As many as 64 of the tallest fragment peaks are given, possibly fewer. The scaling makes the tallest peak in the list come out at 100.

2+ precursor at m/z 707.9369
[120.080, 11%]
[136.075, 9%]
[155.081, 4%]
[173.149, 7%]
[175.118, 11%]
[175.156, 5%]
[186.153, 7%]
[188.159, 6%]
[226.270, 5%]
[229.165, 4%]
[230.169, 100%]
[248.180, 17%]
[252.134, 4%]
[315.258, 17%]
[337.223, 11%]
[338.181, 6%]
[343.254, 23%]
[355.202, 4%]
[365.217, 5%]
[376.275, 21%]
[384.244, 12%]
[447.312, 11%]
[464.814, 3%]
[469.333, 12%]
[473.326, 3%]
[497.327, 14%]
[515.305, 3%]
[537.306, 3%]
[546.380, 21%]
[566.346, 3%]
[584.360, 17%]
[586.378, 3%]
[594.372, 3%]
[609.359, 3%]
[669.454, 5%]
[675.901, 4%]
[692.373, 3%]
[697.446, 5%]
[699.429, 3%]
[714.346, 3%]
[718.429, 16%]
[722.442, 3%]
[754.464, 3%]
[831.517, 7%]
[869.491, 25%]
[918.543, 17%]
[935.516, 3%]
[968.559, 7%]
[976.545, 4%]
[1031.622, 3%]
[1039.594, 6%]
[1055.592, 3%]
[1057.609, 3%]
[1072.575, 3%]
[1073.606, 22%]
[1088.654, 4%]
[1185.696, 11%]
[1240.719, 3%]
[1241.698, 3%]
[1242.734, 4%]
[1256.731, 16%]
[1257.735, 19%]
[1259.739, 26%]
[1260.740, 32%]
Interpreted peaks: {"y1 +K[TMT6plex]": 376.275, "y2 +A": 447.312, "y3 +V": 546.380, "y5 +GD": 718.429, "y6 +I": 831.517, "y7 +S": 918.543, "y8 +L": 1031.622, "y9 +G": 1088.654, "b2 +[TMT6plex]-PG": 384.244, "b3 +L": 497.327, "b4 +S": 584.360, "b5 +I": 697.446, "b6 +G": 754.464, "b7 +D": 869.491, "b8 +V": 968.559, "b9 +A": 1039.594, "b4-H2O": 566.346, "a3": 469.333, "p-NH3^2": 699.429, "whole tag": 230.169}
Shortlist:
1) [TMT6plex]-PGLSIGDVAK[TMT6plex]	more likely than not
2) [TMT6plex]-PGISIGDVAK[TMT6plex]	less likely
The sequence fits with Ile and with Leu.
Measured neutral mass: 1413.859 Da

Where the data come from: The analysed material came from Homo sapiens. Recorded for this sample: strain: SaOS-2; material: osteosarcoma cells; tmt mix: MST4 overexpression and empty vector control, three replicates each. The proteins had been digested by trypsin. Fragment spectra were generated by HCD and measured on Orbitrap Fusion.